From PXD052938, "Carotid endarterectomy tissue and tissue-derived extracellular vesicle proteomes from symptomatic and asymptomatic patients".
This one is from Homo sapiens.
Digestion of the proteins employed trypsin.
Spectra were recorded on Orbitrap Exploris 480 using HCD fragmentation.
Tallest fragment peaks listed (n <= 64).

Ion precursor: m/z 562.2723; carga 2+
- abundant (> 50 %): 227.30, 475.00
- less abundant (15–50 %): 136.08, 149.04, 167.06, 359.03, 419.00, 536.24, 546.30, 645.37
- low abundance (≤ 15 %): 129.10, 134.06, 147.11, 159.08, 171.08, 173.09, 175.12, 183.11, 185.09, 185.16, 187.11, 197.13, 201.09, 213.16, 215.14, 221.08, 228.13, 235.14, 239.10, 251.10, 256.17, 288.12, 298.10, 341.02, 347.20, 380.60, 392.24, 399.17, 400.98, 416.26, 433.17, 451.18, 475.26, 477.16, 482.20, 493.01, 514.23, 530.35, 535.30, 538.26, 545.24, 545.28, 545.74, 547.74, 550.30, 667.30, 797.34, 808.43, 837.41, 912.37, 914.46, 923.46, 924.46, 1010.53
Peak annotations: y(1)+ +R = 175.12, y(3)+ +AT = 347.20, y(4)+ +Q = 475.26, y(5)+ +A = 546.30, y(6)+ +V = 645.37, y(7)+ +Y = 808.43, y(8)+ +D = 923.46, b(2)+ +EA = 201.09, b(3)-H2O+ = 298.10, a(2)+ = 173.09, a(3)+ = 288.12, imm(Y) = 136.08, y(8)+ iso1 = 924.46
Best hit: EADYVAQATR, 99%
PTMs: none
Error: -0.4 ppm
Bond coverage: 7 of 9
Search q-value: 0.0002
From protein: Heme-binding protein 1 (HEBP1, Q9NRV9)
Location: 141-150
Protein's organism: Homo sapiens
Neutral mass: 1122.530 Da
Stretches of unproven order: E1-A2, A8-T9